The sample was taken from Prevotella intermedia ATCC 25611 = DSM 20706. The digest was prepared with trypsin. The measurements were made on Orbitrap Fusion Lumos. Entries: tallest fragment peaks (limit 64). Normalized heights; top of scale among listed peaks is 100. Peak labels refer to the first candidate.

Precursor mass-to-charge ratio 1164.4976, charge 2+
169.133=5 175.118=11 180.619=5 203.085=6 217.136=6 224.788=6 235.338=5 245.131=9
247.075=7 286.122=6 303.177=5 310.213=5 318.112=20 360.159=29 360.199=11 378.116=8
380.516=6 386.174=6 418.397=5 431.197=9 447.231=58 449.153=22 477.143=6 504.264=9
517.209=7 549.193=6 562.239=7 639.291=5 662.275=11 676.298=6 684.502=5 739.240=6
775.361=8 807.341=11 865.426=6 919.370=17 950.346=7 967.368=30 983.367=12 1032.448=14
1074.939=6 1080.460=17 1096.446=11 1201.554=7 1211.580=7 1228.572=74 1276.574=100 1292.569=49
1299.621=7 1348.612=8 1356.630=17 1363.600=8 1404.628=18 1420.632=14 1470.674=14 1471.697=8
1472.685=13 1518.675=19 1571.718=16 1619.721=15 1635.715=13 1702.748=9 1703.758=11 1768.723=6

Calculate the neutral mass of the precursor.
The value is 2326.981 Da, the product of (m/z − 1.00728) and 2.

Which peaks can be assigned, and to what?
175.118 -> y1 | 203.085 -> int(MA) | 217.136 -> a2 | 245.131 -> b2 | 247.075 -> int(MD) | 303.177 -> y3 | 310.213 -> int(PVI) | 318.112 -> int(DMA) | 360.159 -> b3 | 360.199 -> y4 | 378.116 -> int(MDM) | 447.231 -> y5 | 449.153 -> int(MDMA) | 562.239 -> b5 | 676.298 -> y7 | 807.341 -> y8 | 950.346 -> y9-NH3 | 967.368 -> y9 | 1080.460 -> y10 | 1276.574 -> y12 | 1404.628 -> y14 | 1518.675 -> y15 | 1619.721 -> y16 | 1702.748 -> b16-CH4SO | 1703.758 -> b16-CH4SO M+1

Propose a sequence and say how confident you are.
* IMDMAM(+15.99)TNGAPVIC(+57.02)MNDSGGAR (prob. 95%)